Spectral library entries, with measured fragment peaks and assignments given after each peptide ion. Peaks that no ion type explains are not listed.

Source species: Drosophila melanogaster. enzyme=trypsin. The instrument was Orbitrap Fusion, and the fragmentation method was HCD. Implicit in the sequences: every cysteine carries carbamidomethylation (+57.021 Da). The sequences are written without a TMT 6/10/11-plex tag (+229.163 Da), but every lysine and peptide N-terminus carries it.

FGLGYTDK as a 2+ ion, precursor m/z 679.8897
[230.169,100.0] <whole tag>;[377.238,34.7] <b1>;[349.243,31.5] <a1>;[376.275,16.8] <y1>;[434.260,6.6] <b2>;[592.351,4.1] <y3>;[604.366,3.8] <b4>;[812.431,3.7] <y5>;[547.344,3.3] <b3>;[519.351,3.0] <a3>;
[491.303,3.0] <y2>;[136.075,2.7] <Imm-Y>
Conf.: near certain

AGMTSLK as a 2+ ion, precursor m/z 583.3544
[230.170,100.0] <whole tag>;[376.275,37.9] <y1>;[677.349,29.9] <b5>;[865.501,26.5] <y6>;[489.269,23.9] <b3>;[576.391,22.9] <y3>;[358.228,22.8] <b2>;[677.438,21.0] <y4>;[301.207,20.7] <b1>;[590.316,20.5] <b4>;
[273.211,20.4] <a1>;[790.432,17.0] <b6>;[489.359,14.7] <y2>;[461.274,13.6] <a3>;[762.437,10.1] <a6>;[649.353,6.9] <a5>;[659.337,5.8] <b5-H2O>;[562.321,5.7] <a4>;[772.421,3.8] <b6-H2O>;[330.233,3.7] <a2>;
[574.348,3.0] <precursor-H2O^2>;[572.305,2.3] <b4-H2O>;[847.490,2.1] <y6-H2O>;[290.116,1.7] <internal GMT>
Conf.: near certain

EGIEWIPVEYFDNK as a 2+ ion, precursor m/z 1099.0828
[658.360,100.0] <b4>;[844.439,90.4] <b5>;[230.170,77.5] <whole tag>;[1240.639,70.7] <y8>;[490.318,47.2] <y2>;[816.444,43.8] <a5>;[957.523,35.4] <b6>;[529.318,33.3] <b3>;[416.234,29.2] <b2>;[501.324,26.0] <a3>;
[359.212,18.6] <b1>;[752.414,18.4] <y4>;[376.275,18.2] <y1>;[915.475,14.7] <y5>;[929.530,14.2] <a6>;[630.367,13.9] <a4>;[605.346,10.8] <y3>;[1044.522,10.1] <y6>;[120.081,9.6] <Imm-F>;[326.171,9.5] <internal PVE>;
[1353.727,9.3] <y9>;[473.292,6.2] <y2-NH3>;[331.218,5.6] <a1>;[197.128,5.5] <internal PV>;[1143.589,5.0] <y7>;[136.076,4.8] <Imm-Y>;[169.133,4.4] <internal PV-CO>;[1223.611,4.3] <y8-NH3>;[1282.691,4.2] <b9>;[1539.799,4.1] <y10>;
[939.509,3.7] <b6-H2O>;[1090.569,3.5] <precursor-NH3^2>
Conf.: near certain

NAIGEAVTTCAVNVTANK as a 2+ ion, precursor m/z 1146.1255
[230.170,100.0] <whole tag>;[415.250,88.2] <b2>;[714.398,56.4] <b5>;[785.435,55.3] <b6>;[528.334,45.9] <b3>;[662.403,45.4] <y4>;[344.213,42.2] <b1>;[376.275,33.6] <y1>;[884.505,26.8] <b7>;[875.517,25.0] <y6>;
[561.355,24.8] <y3>;[387.255,23.9] <a2>;[585.356,22.0] <b4>;[490.319,21.6] <y2>;[500.339,20.8] <a3>;[686.402,20.5] <a5>;[985.550,16.4] <b8>;[761.472,10.6] <y5>;[974.584,9.9] <y7>;[867.479,9.5] <b7-NH3>;
[1317.658,9.5] <b11>;[757.439,8.9] <a6>;[1407.742,8.7] <y11>;[1229.612,8.1] <b10-NH3>;[316.218,7.2] <a1>;[856.503,6.9] <a7>;[1506.804,6.6] <y12>
Conf.: near certain

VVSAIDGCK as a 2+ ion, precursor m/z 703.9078
[230.169,100.0] <whole tag>;[593.327,63.5] <y3>;[329.238,52.4] <b1>;[814.486,35.8] <b6>;[301.243,34.9] <a1>;[979.506,28.5] <y7>;[1078.575,27.9] <y8>;[586.375,27.2] <b4>;[428.306,26.7] <b2>;[515.338,23.1] <b3>;
[708.353,21.9] <y4>;[376.275,16.2] <y1>;[821.437,13.0] <y5>;[699.459,12.2] <b5>;[892.475,10.8] <y6>;[536.306,7.4] <y2>;[400.311,7.1] <a2>;[558.381,6.3] <a4>;[568.364,5.9] <b4-H2O>;[871.508,4.3] <b7>;
[1031.536,3.5] <b8>;[497.327,3.3] <b3-H2O>;[694.898,3.3] <precursor-H2O^2>;[1003.540,3.1] <a8>;[487.343,3.1] <a3>;[1060.565,2.6] <y8-H2O>;[961.491,2.3] <y7-H2O>;[671.464,1.9] <a5>;[796.475,1.7] <b6-H2O>
Conf.: near certain

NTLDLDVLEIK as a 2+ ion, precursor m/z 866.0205
[230.170,100.0] <whole tag>;[376.275,47.5] <y1>;[673.371,35.8] <b4>;[901.482,34.4] <b6>;[489.361,24.6] <y2>;[344.212,21.3] <b1>;[1001.556,14.1] <b7+i>;[830.554,12.8] <y5>;[445.261,12.3] <b2>;[618.402,11.8] <y3>;
[1000.553,11.6] <b7>;[1114.637,11.1] <b8+i>;[417.266,11.0] <a2>;[1242.686,10.0] <b9>;[1113.638,9.6] <b8>;[356.218,6.9] <internal LEI>
Conf.: near certain